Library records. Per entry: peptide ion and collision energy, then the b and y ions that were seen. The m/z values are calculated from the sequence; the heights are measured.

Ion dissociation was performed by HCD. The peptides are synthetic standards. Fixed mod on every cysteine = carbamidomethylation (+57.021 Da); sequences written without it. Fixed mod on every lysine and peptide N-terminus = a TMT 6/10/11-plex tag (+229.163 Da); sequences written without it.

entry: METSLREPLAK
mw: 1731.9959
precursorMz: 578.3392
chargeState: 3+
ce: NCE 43
mz: [329.228,361.211,376.276,447.313,471.800,474.263,490.253,538.784,560.397,571.858,587.310,591.301,622.382,643.852,657.450,678.333,686.904,786.492,791.417,1173.614]
height: [50,330,709,999,20,280,430,60,340,20,100,320,60,30,729,629,30,110,210,30]
ann: ["y(4) 2+","b(1)","y(1)","y(2)","y(6) 2+","b(6) 2+","b(2)","b(7) 2+","y(3)","y(8) 2+","b(8) 2+","b(3)","y(9) 2+","b(9) 2+","y(4)","b(4)","y(10) 2+","y(5)","b(5)","b(8)"]

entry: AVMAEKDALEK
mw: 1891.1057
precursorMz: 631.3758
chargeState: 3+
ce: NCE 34
mz: [301.207,376.276,400.276,505.318,531.316,544.831,581.366,602.353,618.402,637.863,645.887,681.406,689.440,694.405,731.396,746.926,758.926,796.460,804.466,1203.681]
height: [480,400,360,200,200,130,230,999,160,180,90,150,549,100,130,170,150,180,120,20]
ann: ["b(1)","y(1)","b(2)","y(2)","b(3)","b(6) 2+","y(6) 2+","b(4)","y(3)","b(8) 2+","y(7) 2+","y(8) 2+","y(4)","b(9) 2+","b(5)","y(9) 2+","b(10) 2+","y(10) 2+","y(5)","b(7)"]

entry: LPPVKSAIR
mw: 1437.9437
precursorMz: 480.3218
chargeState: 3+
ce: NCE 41
mz: [175.119,288.203,343.254,359.240,402.269,440.307,446.272,451.803,497.347,500.329,540.863,548.856,576.381,632.923,636.428,803.530,902.598,999.651,1096.704]
height: [500,60,669,30,30,60,60,20,130,320,160,999,120,20,30,20,40,140,90]
ann: ["y(1)","y(2)","b(1)","y(3)","y(5) 2+","b(2)","y(4)","y(6) 2+","b(5) 2+","y(7) 2+","b(6) 2+","y(8) 2+","b(7) 2+","b(8) 2+","b(4)","y(5)","y(6)","y(7)","y(8)"]